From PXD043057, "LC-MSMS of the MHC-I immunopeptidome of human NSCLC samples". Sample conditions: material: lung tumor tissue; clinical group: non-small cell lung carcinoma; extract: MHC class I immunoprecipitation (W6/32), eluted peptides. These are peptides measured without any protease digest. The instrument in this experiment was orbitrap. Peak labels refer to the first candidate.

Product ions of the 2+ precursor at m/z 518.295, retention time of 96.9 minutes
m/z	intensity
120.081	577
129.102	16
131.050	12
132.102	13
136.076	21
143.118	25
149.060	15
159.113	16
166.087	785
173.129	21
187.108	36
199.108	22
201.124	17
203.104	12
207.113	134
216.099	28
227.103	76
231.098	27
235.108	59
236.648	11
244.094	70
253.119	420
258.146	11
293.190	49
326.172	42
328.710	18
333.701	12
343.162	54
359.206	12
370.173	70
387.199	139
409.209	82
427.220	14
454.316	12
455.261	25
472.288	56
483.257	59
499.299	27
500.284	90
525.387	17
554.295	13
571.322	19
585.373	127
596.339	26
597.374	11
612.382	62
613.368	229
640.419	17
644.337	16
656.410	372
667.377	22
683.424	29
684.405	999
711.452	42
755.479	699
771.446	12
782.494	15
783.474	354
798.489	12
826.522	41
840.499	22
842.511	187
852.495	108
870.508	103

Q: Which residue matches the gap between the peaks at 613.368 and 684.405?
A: gap=71.037; residue=alanine (A); residue mass=71.037

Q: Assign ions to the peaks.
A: {"immonium F": 120.081, "VS-CO internal": 159.113, "y1": 166.087, "VS internal": 187.108, "a2": 203.104, "b2": 231.098, "y2-H2O": 235.108, "y2": 253.119, "AVS internal": 258.146, "b6-H2O++": 333.701, "a3": 359.206, "b3-NH3": 370.173, "b3": 387.199, "RIIA internal": 454.316, "a4": 472.288, "b4-NH3": 483.257, "b4": 500.284, "a5": 585.373, "b5-NH3": 596.339, "b5": 613.368, "a6": 656.410, "b6-NH3": 667.377, "b6": 684.405, "a7": 755.479, "b7": 783.474, "a8": 842.511, "b8-H2O": 852.495, "b8": 870.508}

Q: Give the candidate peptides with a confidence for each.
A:
1. TERIIAVSF (confidence 99%)

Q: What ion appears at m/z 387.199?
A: The identity of the m/z 387.199 peak is b3: the first 3 residues (TER), charge 1+.